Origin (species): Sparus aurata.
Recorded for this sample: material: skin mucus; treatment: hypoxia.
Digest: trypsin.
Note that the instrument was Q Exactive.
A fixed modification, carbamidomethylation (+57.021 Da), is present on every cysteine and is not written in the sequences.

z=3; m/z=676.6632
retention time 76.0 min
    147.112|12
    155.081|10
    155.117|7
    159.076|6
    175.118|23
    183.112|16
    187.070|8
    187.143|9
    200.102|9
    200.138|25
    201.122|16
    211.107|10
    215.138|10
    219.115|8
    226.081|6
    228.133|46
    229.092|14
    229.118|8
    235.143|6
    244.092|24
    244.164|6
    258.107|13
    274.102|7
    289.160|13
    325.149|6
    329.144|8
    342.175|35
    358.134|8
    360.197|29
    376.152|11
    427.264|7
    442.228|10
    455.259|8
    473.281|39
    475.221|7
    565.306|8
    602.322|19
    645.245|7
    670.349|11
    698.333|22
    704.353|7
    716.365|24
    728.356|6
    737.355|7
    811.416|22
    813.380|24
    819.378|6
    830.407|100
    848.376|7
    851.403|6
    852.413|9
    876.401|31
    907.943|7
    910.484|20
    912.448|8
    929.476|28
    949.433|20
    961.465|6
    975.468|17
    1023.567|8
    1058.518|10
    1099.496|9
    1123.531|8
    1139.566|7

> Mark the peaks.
[(175.12, "y1 +R"), (289.16, "y2 +N"), (360.20, "y3 +A"), (473.28, "y4 +L"), (602.32, "y5 +E"), (716.37, "y6 +N"), (830.41, "y7 +N"), (929.48, "y8 +V"), (1058.52, "y9 +E"), (228.13, "b2 +IN"), (342.18, "b3 +N"), (455.26, "b4 +L"), (728.36, "b7 +SAD"), (1099.50, "b11"), (813.38, "y7-17"), (912.45, "y8-17"), (949.43, "y18-17^2"), (211.11, "b2-17"), (325.15, "b3-17"), (200.14, "a2"), (427.26, "a4"), (159.08, "internal SA"), (183.11, "internal LS-18"), (187.07, "internal AD"), (201.12, "internal LS"), (226.08, "internal NE-18"), (229.09, "internal NN"), (229.12, "internal EV"), (244.09, "internal NE"), (258.11, "internal ADA"), (274.10, "internal SAD"), (358.13, "internal NNE")]

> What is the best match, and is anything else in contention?
INNLSADAGNEVNNELANR
Confidence in the match: 99%

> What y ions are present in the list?
y1, y2, y3, y4, y5, y6, y7, y8 and y9.

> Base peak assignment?
Peak m/z 830.407 -> y7: the last 7 residues (NNELANR), charge 1+.